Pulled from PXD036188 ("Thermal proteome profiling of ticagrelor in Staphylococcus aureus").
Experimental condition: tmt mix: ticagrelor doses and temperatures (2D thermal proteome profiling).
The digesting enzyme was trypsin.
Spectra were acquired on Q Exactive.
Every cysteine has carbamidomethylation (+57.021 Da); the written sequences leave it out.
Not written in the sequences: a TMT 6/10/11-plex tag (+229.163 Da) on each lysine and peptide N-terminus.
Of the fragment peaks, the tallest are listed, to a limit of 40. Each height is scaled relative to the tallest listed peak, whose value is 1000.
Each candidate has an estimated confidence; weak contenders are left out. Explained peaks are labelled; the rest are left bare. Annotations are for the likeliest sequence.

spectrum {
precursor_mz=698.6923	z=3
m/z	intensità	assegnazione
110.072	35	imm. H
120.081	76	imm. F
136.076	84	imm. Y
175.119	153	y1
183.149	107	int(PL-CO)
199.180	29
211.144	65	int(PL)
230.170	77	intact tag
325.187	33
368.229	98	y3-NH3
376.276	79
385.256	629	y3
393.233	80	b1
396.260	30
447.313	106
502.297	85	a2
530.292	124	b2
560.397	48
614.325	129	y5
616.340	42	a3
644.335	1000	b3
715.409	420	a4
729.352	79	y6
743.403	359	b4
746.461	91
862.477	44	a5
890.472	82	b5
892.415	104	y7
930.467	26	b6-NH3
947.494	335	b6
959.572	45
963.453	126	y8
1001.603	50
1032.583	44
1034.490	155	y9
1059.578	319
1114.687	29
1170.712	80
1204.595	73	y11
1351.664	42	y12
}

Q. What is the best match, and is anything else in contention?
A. {"YHNVFGIAAYDNDPLR": "99%"}